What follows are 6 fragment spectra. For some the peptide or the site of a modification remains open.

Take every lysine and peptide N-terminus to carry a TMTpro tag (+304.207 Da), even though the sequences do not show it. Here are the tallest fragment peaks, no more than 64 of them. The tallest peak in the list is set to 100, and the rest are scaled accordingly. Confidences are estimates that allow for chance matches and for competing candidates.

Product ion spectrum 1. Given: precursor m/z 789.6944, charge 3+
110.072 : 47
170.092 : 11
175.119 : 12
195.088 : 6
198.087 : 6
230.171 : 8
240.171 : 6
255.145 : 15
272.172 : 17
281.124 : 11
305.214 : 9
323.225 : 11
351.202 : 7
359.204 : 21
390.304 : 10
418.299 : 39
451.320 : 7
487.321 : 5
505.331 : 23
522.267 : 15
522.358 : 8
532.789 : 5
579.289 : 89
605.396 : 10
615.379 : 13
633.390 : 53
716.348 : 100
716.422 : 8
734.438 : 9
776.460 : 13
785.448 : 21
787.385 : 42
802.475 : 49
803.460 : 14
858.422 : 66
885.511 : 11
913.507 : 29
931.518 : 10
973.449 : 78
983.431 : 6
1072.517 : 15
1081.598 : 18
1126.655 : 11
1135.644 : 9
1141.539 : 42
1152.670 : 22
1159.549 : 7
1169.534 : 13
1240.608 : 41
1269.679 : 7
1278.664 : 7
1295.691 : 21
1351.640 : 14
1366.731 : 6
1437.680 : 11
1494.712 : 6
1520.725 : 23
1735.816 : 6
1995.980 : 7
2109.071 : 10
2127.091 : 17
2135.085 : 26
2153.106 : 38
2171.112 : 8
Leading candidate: ISQTS[Phospho]QVS[Phospho]VDAAHGYSPR
Match probability: 0.98
Theoretical neutral mass: 2366.0630 Da; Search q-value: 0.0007; Species: Homo sapiens; Observed mass: 2366.061 Da; Order not fixed by the main ion series: S5-S8
Peak labels: 175.119 (y1 +R), 272.172 (y2 +P), 359.204 (y3 +S), 522.267 (y4 +Y), 579.289 (y5 +G), 716.348 (y6 +H), 787.385 (y7 +A), 858.422 (y8 +A), 973.449 (y9 +D), 1072.517 (y10 +V), 418.299 (b1 +I), 505.331 (b2 +S), 633.390 (b3 +Q), 734.438 (b4 +T), 255.145 (y2-NH3), 1141.539 (y11-H3PO4), 1240.608 (y12-H3PO4), 487.321 (b2-H2O), 615.379 (b3-H2O), 716.422 (b4-H2O), 803.460 (b5-H3PO4), 931.518 (b6-H3PO4), 390.304 (a1), 605.396 (a3), 195.088 (int HG), 110.072 (imm H), 305.214 (whole tag)

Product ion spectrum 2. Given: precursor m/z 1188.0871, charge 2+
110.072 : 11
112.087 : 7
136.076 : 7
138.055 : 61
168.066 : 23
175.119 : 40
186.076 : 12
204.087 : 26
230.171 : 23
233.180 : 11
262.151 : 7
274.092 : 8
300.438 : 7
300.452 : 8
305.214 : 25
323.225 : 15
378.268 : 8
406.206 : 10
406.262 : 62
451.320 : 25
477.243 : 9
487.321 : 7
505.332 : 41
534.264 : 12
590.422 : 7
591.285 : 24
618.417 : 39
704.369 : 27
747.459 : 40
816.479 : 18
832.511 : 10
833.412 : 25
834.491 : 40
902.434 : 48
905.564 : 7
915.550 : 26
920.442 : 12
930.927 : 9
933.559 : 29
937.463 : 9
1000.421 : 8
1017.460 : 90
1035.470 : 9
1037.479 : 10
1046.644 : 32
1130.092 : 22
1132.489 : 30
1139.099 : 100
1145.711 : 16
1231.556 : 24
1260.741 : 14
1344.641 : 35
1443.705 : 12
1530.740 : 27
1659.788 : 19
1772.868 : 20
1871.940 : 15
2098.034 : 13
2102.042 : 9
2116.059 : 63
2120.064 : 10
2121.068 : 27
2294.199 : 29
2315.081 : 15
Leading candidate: TVLESVLVDDS[Phospho]ELGGAGSSR
Match probability: 0.99
Theoretical neutral mass: 2374.1590 Da; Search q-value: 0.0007; Species: Homo sapiens; Observed mass: 2374.160 Da; Order not fixed by the main ion series: G17-S18
Peak labels: 175.119 (y1 +R), 262.151 (y2 +S), 406.206 (y4 +GS), 477.243 (y5 +A), 534.264 (y6 +G), 591.285 (y7 +G), 704.369 (y8 +L), 833.412 (y9 +E), 1000.421 (y10 +S[Phospho]), 406.262 (b1 +T), 505.332 (b2 +V), 618.417 (b3 +L), 747.459 (b4 +E), 834.491 (b5 +S), 933.559 (b6 +V), 1046.644 (b7 +L), 1145.711 (b8 +V), 1260.741 (b9 +D), 902.434 (y10-H3PO4), 1017.460 (y11-H3PO4), 1132.489 (y12-H3PO4), 1231.556 (y13-H3PO4), 1344.641 (y14-H3PO4), 1443.705 (y15-H3PO4), 1530.740 (y16-H3PO4), 1659.788 (y17-H3PO4), 1772.868 (y18-H3PO4), 1871.940 (y19-H3PO4), 487.321 (b2-H2O), 816.479 (b5-H2O), 915.550 (b6-H2O), 378.268 (a1), 590.422 (a3), 905.564 (a6), 1139.099 (parent-H3PO4 2+), 112.087 (imm R-NH3), 305.214 (whole tag)

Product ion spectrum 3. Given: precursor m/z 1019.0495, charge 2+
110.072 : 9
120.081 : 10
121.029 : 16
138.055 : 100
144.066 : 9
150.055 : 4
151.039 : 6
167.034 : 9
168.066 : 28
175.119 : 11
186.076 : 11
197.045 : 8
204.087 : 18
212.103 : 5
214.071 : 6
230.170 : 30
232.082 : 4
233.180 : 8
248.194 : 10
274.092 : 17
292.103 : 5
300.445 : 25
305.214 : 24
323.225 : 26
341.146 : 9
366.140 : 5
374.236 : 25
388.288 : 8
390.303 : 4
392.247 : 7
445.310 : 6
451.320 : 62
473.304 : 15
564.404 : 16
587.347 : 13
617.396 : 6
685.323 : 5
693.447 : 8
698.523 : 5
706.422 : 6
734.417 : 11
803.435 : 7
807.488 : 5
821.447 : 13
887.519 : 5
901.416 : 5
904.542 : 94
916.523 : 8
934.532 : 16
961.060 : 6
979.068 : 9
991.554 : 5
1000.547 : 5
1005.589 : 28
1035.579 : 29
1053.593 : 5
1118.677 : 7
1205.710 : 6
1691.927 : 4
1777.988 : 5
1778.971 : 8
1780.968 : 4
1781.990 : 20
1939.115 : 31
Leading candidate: S[Phospho]VNFSLTPNEIK
Match probability: 0.99
Theoretical neutral mass: 2036.0841 Da; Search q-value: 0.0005; Species: Homo sapiens; Observed mass: 2036.084 Da; Order not fixed by the main ion series: S1-N3
Peak labels: 451.320 (y1 +K), 564.404 (y2 +I), 693.447 (y3 +E), 807.488 (y4 +N), 904.542 (y5 +P), 1005.589 (y6 +T), 1118.677 (y7 +L), 1205.710 (y8 +S), 685.323 (b3 +S[Phospho]VN), 887.519 (y5-NH3), 473.304 (b2-H3PO4), 587.347 (b3-H3PO4), 734.417 (b4-H3PO4), 821.447 (b5-H3PO4), 901.416 (b5-H2O), 934.532 (b6-H3PO4), 1035.579 (b7-H3PO4), 341.146 (int PNE), 120.081 (imm F), 305.214 (whole tag)

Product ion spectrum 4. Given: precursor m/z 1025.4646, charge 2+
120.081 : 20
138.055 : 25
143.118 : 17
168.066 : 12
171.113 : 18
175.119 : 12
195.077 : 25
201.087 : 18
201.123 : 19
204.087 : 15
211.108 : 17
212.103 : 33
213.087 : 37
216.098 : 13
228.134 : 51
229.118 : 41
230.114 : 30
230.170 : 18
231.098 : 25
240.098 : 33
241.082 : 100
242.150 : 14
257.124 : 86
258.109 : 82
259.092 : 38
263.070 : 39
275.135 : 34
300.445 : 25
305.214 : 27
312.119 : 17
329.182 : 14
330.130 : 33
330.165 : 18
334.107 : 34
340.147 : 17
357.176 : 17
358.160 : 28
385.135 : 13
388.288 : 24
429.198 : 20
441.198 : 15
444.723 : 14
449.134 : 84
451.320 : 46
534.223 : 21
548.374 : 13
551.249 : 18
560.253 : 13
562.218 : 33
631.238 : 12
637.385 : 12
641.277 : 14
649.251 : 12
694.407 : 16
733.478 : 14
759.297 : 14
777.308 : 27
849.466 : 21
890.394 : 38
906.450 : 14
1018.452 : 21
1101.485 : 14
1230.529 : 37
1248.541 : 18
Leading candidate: no peptide assigned
Observed mass: 2048.915 Da

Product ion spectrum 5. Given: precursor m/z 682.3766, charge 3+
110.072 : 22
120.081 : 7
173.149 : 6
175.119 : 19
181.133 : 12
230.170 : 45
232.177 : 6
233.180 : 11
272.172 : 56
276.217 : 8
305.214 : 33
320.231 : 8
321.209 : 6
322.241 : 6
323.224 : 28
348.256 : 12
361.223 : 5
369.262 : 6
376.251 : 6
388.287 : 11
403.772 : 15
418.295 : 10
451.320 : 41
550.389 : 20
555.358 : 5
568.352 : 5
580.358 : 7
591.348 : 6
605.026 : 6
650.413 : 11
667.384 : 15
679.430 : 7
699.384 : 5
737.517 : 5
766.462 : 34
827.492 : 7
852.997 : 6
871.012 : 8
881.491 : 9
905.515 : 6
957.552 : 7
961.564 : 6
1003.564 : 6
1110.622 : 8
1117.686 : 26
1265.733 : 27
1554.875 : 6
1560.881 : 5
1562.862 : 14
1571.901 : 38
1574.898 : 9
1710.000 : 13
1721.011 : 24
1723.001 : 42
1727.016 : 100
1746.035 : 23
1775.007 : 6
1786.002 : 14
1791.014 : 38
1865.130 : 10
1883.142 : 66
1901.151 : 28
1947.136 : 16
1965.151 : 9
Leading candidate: KS[Phospho]M[Oxidation]LDSEVK
Match probability: 0.90
Theoretical neutral mass: 2044.1097 Da; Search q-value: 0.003; Species: Homo sapiens; Observed mass: 2044.108 Da; Order not fixed by the main ion series: S2-L4
Peak labels: 451.320 (y1 +K), 550.389 (y2 +V), 679.430 (y3 +E), 766.462 (y4 +S), 881.491 (y5 +D), 737.517 (b1 +K), 369.262 (b1 2+), 403.772 (b2-H3PO4 2+), 591.348 (b5-H3PO4 2+), 699.384 (b7-H3PO4 2+), 305.214 (whole tag)

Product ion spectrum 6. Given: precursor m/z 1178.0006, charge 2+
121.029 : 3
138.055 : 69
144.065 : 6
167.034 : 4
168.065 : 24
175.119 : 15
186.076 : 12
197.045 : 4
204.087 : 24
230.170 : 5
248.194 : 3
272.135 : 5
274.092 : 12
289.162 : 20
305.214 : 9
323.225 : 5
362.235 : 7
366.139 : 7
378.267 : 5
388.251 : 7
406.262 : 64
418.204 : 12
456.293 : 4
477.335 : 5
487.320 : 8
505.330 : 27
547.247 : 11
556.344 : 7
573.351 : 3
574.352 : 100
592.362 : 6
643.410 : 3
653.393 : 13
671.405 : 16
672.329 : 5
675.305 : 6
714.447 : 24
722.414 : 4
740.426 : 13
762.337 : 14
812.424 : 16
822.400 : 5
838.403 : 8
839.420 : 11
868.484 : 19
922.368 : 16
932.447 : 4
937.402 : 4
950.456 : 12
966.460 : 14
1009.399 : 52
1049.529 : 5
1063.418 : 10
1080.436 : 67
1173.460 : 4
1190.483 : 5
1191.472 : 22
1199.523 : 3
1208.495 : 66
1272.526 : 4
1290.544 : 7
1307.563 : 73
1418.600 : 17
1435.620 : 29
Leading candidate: not identified
Observed mass: 2353.987 Da

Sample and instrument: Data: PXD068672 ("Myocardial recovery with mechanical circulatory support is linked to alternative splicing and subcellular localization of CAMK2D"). Taxonomy: Homo sapiens. The study looks for molecular signatures of myocardial recovery after left ventricular assist device (LVAD) support in heart failure. Paired pre- and post-LVAD left ventricular samples from responders and non-responders, plus non-failing control hearts, were profiled by TMTpro quantitative proteomics and phosphoproteomics. The digesting enzyme was trypsin. Analysis was carried out on Q Exactive HF-X. Note that fragments of known charge are reported as if singly charged.